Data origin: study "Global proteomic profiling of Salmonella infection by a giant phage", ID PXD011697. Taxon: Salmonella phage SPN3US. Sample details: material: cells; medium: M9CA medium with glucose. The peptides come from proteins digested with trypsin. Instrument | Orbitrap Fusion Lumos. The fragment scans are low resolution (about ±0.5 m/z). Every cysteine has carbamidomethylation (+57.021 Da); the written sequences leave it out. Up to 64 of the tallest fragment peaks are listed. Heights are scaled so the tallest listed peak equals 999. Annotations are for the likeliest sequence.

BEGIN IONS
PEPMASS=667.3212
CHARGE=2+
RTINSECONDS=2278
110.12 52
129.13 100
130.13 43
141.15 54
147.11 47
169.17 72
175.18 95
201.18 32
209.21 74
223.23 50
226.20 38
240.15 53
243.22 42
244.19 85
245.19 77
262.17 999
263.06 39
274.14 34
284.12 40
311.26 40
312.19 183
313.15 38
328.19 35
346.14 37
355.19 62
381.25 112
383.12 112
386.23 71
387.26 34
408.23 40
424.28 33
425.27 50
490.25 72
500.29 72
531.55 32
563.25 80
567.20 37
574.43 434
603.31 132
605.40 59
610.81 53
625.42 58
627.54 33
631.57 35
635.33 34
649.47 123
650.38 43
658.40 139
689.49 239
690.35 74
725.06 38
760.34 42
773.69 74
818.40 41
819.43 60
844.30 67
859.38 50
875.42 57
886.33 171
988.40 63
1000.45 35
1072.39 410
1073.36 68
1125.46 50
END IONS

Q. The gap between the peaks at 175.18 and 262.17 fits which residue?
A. Gap 86.99: serine (S), residue mass 87.03.

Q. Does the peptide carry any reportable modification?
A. No, there is none to report.

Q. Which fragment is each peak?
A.
175.18 → y1
262.17 → y2
490.25 → y4
605.40 → y5
381.25 → y6++
574.43 → y10++
244.19 → b3
844.30 → b8
1072.39 → b10
859.38 → y7-NH3
169.17 → b2-H2O
226.20 → b3-H2O
658.40 → precursor-H2O++
1073.36 → b10 iso1

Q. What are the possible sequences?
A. ADGTLDRDLDSR
Match confidence: high, 99%

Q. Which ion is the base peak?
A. The signal at m/z 262.17 is annotated y2: the last 2 residues (SR), charge 1+.

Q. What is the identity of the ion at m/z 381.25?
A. m/z 381.25 corresponds to y6++, i.e. the last 6 residues (RDLDSR), charge 2+.

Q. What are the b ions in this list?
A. b3, b8 and b10.